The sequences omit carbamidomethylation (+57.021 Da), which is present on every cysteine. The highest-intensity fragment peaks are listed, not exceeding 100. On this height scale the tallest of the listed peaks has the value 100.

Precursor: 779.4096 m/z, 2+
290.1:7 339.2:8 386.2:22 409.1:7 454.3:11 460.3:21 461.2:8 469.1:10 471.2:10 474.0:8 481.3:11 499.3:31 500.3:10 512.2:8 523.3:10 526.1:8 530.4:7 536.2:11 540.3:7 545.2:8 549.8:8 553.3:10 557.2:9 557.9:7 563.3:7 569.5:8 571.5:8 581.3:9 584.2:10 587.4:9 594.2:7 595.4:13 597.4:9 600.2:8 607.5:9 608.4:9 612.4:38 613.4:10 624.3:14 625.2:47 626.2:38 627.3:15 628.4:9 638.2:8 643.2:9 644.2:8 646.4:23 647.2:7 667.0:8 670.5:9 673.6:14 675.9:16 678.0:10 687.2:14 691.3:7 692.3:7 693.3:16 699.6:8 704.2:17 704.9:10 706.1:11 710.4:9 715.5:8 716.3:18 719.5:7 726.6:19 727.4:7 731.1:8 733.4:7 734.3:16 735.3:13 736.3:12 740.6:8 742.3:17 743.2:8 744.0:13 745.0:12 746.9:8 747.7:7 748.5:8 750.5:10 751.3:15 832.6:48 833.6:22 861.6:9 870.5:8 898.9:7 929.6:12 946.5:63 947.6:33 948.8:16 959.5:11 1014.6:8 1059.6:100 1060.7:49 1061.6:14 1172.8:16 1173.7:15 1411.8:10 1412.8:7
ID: ADQAILNGESVEAIK, probability 99%
Molecular formula: C66H112N18O25
Monoisotopic mass: 1556.8046 Da
Mass error: +0.0 ppm
Share of listed intensity explained: 44%
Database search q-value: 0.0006
From protein: Calcium-transporting ATPase (TCDM_06126, V5BLM1)
Neutral mass: 1556.805 Da
Assignments:
m/z 1059.6: y10
m/z 946.5: y9
m/z 1060.7: y10 13C
m/z 832.6: y8
m/z 612.4: b6
m/z 947.6: y9 13C
m/z 499.3: b5
m/z 646.4: y6
m/z 386.2: b4
m/z 833.6: y8 13C
m/z 460.3: y4
m/z 726.6: b7
m/z 1172.8: y11
m/z 1173.7: y11 13C
m/z 744.0: y14(2+)
m/z 595.4: b6-NH3
m/z 929.6: y9-NH3
m/z 481.3: b5-H2O
m/z 1411.8: b14
m/z 471.2: a5
m/z 613.4: b6 13C
m/z 500.3: b5 13C
m/z 461.2: y4 13C
m/z 474.0: y9(2+)
m/z 727.4: b7 13C
m/z 530.4: y10(2+)
m/z 1412.8: b14 13C

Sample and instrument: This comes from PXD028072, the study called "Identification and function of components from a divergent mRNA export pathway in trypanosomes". This sample is of Trypanosoma cruzi Dm28c origin. The sample: strain: Dm28c; genotype: wild type. Protease: trypsin. The experiment used LTQ Orbitrap XL ETD as its mass spectrometer. Expect fragment mass errors of up to 0.5 m/z.